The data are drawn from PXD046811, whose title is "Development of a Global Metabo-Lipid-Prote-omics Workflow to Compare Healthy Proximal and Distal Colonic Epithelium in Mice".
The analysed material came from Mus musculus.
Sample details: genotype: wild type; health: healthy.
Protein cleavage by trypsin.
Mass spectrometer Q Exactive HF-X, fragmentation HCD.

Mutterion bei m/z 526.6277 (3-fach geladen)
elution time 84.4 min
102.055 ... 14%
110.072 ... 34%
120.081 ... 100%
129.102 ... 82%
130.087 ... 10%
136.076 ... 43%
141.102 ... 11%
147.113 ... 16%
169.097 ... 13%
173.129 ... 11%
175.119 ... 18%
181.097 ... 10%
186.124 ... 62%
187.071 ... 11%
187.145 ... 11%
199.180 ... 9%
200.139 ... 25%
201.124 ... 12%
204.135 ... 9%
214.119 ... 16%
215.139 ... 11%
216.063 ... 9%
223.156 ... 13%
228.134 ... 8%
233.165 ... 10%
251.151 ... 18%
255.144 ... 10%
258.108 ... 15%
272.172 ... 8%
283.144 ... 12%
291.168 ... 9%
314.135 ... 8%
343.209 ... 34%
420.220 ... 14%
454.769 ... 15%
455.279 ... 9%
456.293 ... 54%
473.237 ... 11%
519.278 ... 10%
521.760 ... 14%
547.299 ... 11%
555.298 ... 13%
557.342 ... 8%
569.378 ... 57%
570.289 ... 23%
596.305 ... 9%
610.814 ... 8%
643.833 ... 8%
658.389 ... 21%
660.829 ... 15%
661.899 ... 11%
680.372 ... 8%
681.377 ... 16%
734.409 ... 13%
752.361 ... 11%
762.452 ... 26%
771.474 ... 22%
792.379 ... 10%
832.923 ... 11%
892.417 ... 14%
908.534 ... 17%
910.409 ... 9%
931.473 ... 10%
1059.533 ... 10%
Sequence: QDHTIVDTVLLAPR
Probability: 0.90
Chemical formula: C69H116N20O22
Monoisotopic mass: 1576.8573 Da
Precursor mass error: +2.5 ppm
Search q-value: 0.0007
From protein: Integrin beta-4 (Itgb4, A2A863)
Protein positions: 881-894
Protein's organism: Mus musculus
Precursor neutral mass: 1576.861 Da
Stretches of unproven order: Q1-V9
Ions assigned: immonium H = 110.072; y1 = 175.119; y2-NH3 = 255.144; y2 = 272.172; y3 = 343.209; y4 = 456.293; y5 = 569.378; b8-H2O = 892.417
Probably co-isolated: NTKEPPLSLTIHLTSPVVR (4+), giving b4 = 473.237; y5 = 557.342; b5 = 570.289; y6 = 658.389; y7 = 771.474; y8 = 908.534